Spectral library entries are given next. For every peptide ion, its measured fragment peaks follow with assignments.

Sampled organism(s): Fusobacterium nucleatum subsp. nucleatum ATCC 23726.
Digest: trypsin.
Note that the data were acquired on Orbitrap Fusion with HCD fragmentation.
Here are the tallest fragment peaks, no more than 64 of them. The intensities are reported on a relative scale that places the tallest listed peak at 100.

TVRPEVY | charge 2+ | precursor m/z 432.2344
101.071 2
110.071 2
112.087 3 immonium R-NH3
115.087 1
119.049 2
120.081 13
123.044 4
128.107 1
129.102 7
130.087 2
136.076 49 immonium Y
147.045 3
147.113 2
157.108 2
165.055 40
173.129 27 a2
173.164 1
173.430 3
173.467 1
175.120 2
182.082 43 y1
183.114 1 b2-H2O
199.109 2 PE-CO internal
201.124 6 b2
227.104 6 PE internal
233.167 1
237.132 1
239.151 2
254.162 4 RP internal
278.167 2
281.152 2 y2
292.164 2 b5²⁺
298.178 1
305.184 1
326.171 1 PEV internal
329.231 2 a3
338.188 1
340.199 3 b3-NH3
349.650 1
355.212 4
357.227 19 b3
366.180 2
383.205 5 RPE internal
437.255 2 b4-NH3
454.281 8 b4
482.275 4 VRPE internal
483.265 1
500.290 1
511.302 3
539.304 3
555.328 29 a5
562.284 1
565.311 2 b5-H2O
583.323 100 b5
588.376 1
610.367 2
636.385 3
645.331 2
646.324 3 y5-NH3
647.316 1
654.397 19 a6
663.350 12 y5
682.391 12 b6
762.415 3 y6
Match probability: 99%

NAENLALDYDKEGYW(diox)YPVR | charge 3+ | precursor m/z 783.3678
157.134 12 LA-CO internal
158.093 66 a2
169.061 11 b2-NH3
173.451 28
175.120 19 y1
185.129 11 LA internal
186.088 56 b2
200.141 15 NL-CO internal
226.122 9
228.136 22 NL internal
244.093 17 EN internal
251.105 10
256.094 13
298.107 14 b3-NH3
299.174 16 NLA internal
300.158 18 ALD internal
315.133 36 b3
325.118 10
339.170 12 ENL-H2O internal
354.216 15 y3-NH3
357.179 14 ENL internal
371.244 33 y3
383.195 9
394.134 9
395.125 8
410.207 13
411.188 9
412.153 9 b4-NH3
428.218 10 AENL internal
429.179 11 b4
438.204 7
497.242 9
507.217 9
525.240 7 b5-NH3
534.306 19 y4
542.265 9 b5
615.306 20 y9²⁺
735.354 32 y5-NH3
752.379 23 y5
754.359 25 y11²⁺
811.866 19 y12²⁺
812.369 21 y12²⁺ 13C
868.413 22 y13²⁺
903.929 41 y14²⁺
915.440 18 y6
916.459 8
960.470 12 y15²⁺
972.465 100 y7
1017.499 14 y16²⁺
1073.509 9 y17-NH3²⁺
1082.012 10 y17²⁺
1083.498 8 y8-H2O
1101.508 77 y8
1122.507 8
1123.028 8
1229.602 37 y9
1344.634 31 y10
1346.620 11
1507.709 20 y11
1508.693 16
1622.708 30 y12
1735.795 13 y13
1806.813 8 y14
1807.871 7
Match probability: 90%